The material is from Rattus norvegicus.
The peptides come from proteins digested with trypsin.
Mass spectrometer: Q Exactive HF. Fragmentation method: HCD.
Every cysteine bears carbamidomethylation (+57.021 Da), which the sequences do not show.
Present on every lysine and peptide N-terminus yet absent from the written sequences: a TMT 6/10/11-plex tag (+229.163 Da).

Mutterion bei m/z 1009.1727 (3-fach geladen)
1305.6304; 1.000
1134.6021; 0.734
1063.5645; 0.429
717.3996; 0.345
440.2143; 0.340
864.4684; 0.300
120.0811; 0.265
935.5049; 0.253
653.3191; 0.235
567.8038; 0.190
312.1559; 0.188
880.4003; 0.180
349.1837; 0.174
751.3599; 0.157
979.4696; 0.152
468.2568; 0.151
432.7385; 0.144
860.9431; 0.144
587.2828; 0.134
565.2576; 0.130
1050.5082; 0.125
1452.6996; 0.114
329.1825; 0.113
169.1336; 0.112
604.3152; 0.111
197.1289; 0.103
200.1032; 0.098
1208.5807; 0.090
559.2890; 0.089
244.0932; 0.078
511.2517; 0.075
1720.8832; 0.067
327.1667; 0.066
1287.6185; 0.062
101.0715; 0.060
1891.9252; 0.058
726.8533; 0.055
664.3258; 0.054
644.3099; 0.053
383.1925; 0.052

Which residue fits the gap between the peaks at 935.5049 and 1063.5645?
The two peaks differ by 128.0596; this matches glutamine (Q), residue mass 128.0586.

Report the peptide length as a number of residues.
27 residues long.

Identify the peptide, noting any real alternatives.
1) TSGELFAQAPVDQFPGTAVESVTDSSR [0.99]

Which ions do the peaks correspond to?
101.0715 is Q immonium, 120.0811 is F immonium, 169.1336 is int. PV-CO, 197.1289 is int. PV, 200.1032 is int. AQ, 244.0932 is int. DQ, 312.1559 is int. PVD, 327.1667 is int. PGTA, 329.1825 is int. GTAV, 349.1837 is y3, 383.1925 is int. APVD, 440.2143 is int. PVDQ, 565.2576 is y5, 587.2828 is int. PVDQF, 604.3152 is b4, 644.3099 is y13-H2O++, 653.3191 is y13++, 664.3258 is y6, 717.3996 is b5, 726.8533 is y14++, 751.3599 is y7, 864.4684 is b6, 880.4003 is y8, 935.5049 is b7, 979.4696 is y9, 1050.5082 is y10, 1063.5645 is b8, 1134.6021 is b9, 1208.5807 is y12, 1287.6185 is y13-H2O, 1305.6304 is y13, 1452.6996 is y14, 1720.8832 is b14

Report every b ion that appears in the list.
b4, b5, b6, b7, b8, b9 and b14.

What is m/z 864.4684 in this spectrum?
At m/z 864.4684 the ion is b6, which denotes the first 6 residues (TSGELF), charge 1+.